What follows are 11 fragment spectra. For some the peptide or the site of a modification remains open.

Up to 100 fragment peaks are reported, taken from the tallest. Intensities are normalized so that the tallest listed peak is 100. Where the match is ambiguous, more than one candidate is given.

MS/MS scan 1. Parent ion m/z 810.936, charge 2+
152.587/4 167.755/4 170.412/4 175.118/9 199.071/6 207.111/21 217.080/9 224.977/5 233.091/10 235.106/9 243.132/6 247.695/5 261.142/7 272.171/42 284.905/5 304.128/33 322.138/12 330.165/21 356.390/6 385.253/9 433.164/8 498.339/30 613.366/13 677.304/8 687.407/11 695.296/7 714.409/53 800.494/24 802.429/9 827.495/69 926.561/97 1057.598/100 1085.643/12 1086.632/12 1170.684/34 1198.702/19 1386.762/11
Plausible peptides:
  AYSELMVLTDLLPR | almost certain, 99%
Formula: C73H121N17O22S; Monoisotopic mass: 1619.8593 Da; Backbone bonds with an ion: 12 of 13; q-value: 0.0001
Fragment assignments:
y_1 175.118
int SE-H2O 199.071
a_2 207.111
int SE 217.080
b_2 235.106
int EL 243.132
y_2 272.171
b_3-H2O 304.128
b_3 322.138
int SEL 330.165
y_3 385.253
b_4-H2O 433.164
y_4 498.339
y_5 613.366
b_6 695.296
y_6 714.409
precursor-NH3^2 802.429
y_7 827.495
y_8 926.561
y_9 1057.598
y_10 1170.684
y_12 1386.762

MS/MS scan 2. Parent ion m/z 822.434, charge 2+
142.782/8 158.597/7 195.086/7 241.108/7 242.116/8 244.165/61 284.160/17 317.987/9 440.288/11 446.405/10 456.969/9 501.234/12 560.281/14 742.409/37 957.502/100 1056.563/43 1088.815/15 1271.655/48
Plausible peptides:
  ISTASQVSQGTGSPVPK | highly likely, 90%
Formula: C69H118N20O26; Monoisotopic mass: 1642.8526 Da; Backbone bonds with an ion: 6 of 16; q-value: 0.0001
Fragment assignments:
y_2 244.165
b_3-H2O 284.160
y_4 440.288
y_8 742.409
y_10 957.502
y_11 1056.563
y_13 1271.655

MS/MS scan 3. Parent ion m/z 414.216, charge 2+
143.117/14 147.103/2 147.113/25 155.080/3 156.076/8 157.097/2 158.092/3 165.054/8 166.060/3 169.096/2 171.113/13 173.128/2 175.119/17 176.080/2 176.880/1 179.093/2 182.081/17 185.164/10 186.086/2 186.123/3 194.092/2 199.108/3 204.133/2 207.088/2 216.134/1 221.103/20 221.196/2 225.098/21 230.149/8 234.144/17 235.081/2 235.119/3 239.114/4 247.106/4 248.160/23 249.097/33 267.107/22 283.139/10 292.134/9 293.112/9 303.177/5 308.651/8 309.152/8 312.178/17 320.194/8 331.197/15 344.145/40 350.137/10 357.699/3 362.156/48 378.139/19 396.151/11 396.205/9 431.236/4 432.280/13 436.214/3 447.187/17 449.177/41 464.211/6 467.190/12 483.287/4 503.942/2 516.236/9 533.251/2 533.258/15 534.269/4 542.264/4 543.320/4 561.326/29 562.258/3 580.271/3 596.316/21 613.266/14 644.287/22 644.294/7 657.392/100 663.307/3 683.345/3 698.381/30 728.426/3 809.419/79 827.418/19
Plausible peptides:
  EHEAITK | almost certain, 99%
Formula: C35H58N10O13; Monoisotopic mass: 826.4185 Da; Backbone bonds with an ion: 6 of 6; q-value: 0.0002
Fragment assignments:
y_1 147.113
y_2-H2O 230.149
a_2 239.114
y_2 248.160
b_2-H2O 249.097
b_2 267.107
b_3-H2O 378.139
b_3 396.151
y_4 432.280
b_4-H2O 449.177
b_4 467.190
y_5 561.326
b_5-H2O 562.258
b_5 580.271
b_6-H2O 663.307
y_6 698.381

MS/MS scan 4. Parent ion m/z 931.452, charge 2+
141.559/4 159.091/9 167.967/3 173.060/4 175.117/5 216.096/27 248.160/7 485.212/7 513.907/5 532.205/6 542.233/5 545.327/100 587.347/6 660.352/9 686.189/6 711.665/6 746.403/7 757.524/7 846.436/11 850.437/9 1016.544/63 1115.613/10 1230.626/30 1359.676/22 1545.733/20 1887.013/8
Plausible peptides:
  NTTWEDVGLWDPSLTK | almost certain, 99%
Formula: C84H124N20O28; Monoisotopic mass: 1860.8894 Da; Backbone bonds with an ion: 10 of 15; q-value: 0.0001
Fragment assignments:
imm W 159.091
b_2 216.096
y_2 248.160
b_4-H2O 485.212
int TWED 532.205
y_5 545.327
y_6 660.352
y_7 846.436
y_9 1016.544
y_10 1115.613
y_11 1230.626
y_12 1359.676
y_13 1545.733

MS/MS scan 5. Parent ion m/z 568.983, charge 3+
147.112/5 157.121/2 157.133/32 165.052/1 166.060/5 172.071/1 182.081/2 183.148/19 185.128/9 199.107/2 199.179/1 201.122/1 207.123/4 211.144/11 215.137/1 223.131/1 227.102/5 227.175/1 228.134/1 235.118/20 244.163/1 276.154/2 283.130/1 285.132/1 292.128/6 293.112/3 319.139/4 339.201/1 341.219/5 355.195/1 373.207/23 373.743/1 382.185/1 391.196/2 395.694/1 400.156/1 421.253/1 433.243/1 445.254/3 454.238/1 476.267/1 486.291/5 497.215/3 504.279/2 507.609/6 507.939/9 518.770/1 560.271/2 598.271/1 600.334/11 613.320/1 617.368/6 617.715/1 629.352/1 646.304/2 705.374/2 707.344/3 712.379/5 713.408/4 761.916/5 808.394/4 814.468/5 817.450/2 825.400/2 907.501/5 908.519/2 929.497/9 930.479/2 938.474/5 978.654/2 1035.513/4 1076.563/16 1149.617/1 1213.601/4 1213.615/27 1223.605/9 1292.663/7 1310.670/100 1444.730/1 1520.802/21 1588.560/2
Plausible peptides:
  ALPLPHFDTINLPEK | almost certain, 99%
Formula: C80H125N19O22; Monoisotopic mass: 1703.9247 Da; Backbone bonds with an ion: 14 of 14; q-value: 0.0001
Fragment assignments:
y_1 147.112
a_2 157.133
int LP-CO 183.148
b_2 185.128
int PE-CO 199.107
int PH-CO 207.123
int LP 211.144
int TI 215.137
int PE 227.102
int IN 228.134
int PH 235.118
y_2 276.154
int HF 285.132
int INL 341.219
y_3-H2O 355.195
y_3 373.207
int PHF 382.185
int PLPH 445.254
y_4 486.291
int PHFD 497.215
y_13^3 507.609
y_13^3 iso1 507.939
y_5 600.334
int PLPHFD 707.344
y_12^2 712.379
y_6 713.408
y_7 814.468
y_14^2 817.450
y_8 929.497
y_9 1076.563
y_10 1213.615
y_11-H2O 1292.663
y_11 1310.670
y_13 1520.802

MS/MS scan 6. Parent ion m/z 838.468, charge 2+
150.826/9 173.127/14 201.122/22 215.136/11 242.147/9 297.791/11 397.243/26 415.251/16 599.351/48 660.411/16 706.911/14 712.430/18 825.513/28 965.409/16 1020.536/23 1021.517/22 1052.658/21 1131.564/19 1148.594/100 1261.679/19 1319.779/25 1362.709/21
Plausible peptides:
  SLLTIQEVDEFLLR | highly likely, 90%
Formula: C76H126N18O24; Monoisotopic mass: 1674.9192 Da; Backbone bonds with an ion: 5 of 13; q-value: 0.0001
Fragment assignments:
a_2 173.127
b_2 201.122
int IQ 242.147
b_4-H2O 397.243
b_4 415.251
y_8 1020.536
y_9-NH3 1131.564
y_9 1148.594
y_10 1261.679
y_11 1362.709

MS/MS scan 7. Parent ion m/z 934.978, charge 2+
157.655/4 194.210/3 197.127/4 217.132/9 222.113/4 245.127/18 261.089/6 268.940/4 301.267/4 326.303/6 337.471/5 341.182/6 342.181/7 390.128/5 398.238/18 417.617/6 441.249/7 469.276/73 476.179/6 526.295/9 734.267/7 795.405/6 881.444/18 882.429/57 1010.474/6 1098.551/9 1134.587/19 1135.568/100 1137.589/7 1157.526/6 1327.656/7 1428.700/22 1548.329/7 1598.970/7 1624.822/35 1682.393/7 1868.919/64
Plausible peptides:
  PFPVTTQGSQQTQPPQK | highly likely, 90%
Formula: C82H129N23O27; Monoisotopic mass: 1867.9428 Da; Backbone bonds with an ion: 6 of 16; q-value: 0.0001
Fragment assignments:
a_2 217.132
b_2 245.127
b_3 342.181
b_4 441.249
y_4 469.276
y_10 1098.551
y_12 1327.656
y_13 1428.700
y_15 1624.822

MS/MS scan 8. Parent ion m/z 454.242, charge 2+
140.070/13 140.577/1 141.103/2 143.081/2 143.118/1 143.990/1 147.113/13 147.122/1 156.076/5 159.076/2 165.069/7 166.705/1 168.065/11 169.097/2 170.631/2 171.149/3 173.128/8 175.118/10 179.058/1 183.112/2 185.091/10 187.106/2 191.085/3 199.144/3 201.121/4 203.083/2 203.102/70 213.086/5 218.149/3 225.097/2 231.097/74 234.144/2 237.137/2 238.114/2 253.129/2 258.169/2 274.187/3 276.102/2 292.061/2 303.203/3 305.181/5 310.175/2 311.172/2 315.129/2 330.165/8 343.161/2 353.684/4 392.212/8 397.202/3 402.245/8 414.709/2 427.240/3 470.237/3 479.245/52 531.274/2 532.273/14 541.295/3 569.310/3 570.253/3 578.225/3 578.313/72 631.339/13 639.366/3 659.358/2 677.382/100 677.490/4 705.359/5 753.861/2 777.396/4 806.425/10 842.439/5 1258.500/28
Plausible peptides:
  TEVVSSSAK | almost certain, 99%
Formula: C37H66N10O16; Monoisotopic mass: 906.4658 Da; Backbone bonds with an ion: 8 of 8; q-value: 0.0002
Fragment assignments:
y_1 147.113
int SA 159.076
int VS-H2O 169.097
int VV-CO 171.149
int VS 187.106
int VV 199.144
y_2-NH3 201.121
a_2 203.102
b_2-H2O 213.086
y_2 218.149
b_2 231.097
y_3 305.181
b_3 330.165
y_4 392.212
y_5 479.245
y_6 578.313
y_7 677.382
y_8 806.425

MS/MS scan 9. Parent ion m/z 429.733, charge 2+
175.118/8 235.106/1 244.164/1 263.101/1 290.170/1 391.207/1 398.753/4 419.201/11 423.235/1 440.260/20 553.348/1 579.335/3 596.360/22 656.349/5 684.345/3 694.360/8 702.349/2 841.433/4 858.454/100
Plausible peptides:
  FDRPPAR | highly likely, 95%
Formula: C38H59N13O10; Monoisotopic mass: 857.4508 Da; Backbone bonds with an ion: 3 of 6; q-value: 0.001
Fragment assignments:
y_1 175.118
a_2 235.106
b_2 263.101
y_5-NH3^2 290.170
a_3 391.207
b_3 419.201
y_4-NH3 423.235
y_4 440.260
y_5-NH3 579.335
y_5 596.360
a_6 656.349
b_6 684.345
y_6-NH3 694.360
precursor 858.454

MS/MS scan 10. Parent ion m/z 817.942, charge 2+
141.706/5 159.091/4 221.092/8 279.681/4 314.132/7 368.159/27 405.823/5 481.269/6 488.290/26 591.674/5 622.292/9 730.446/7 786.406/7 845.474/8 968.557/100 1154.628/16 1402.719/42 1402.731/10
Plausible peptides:
  YGFLWPGLNVPLMK | highly likely, 90%
Formula: C81H119N17O17S; Monoisotopic mass: 1633.8691 Da; Backbone bonds with an ion: 5 of 13; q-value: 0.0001
Fragment assignments:
imm W 159.091
b_2 221.092
b_3 368.159
y_4 488.290
y_9 968.557
y_10 1154.628

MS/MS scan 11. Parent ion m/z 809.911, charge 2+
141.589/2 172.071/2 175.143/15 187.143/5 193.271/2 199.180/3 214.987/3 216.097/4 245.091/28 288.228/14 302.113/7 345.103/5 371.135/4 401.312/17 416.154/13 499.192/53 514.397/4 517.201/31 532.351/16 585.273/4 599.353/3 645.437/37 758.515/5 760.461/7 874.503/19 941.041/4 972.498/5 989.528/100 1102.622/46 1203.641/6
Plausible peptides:
  GQLCDLNAELKRCR | about even, 60%
Fragment assignments:
b_5-H2O 499.192
b_5 517.201
y_8-NH3 972.498
y_8 989.528
y_9 1102.622

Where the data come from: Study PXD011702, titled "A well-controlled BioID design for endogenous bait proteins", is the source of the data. This one is from Homo sapiens. HCT116 cells, doxorubicin 1 µM and biotin 50 µM for 24 h, RIPA lysis, streptavidin bead enrichment of biotinylated proteins, on-bead trypsin digestion, label-free LC-MS/MS on Q Exactive (HCD). The digest was prepared with trypsin. Recorded on Q Exactive. Processing: isotope clusters collapsed and converted to charge 1; other peaks left as measured.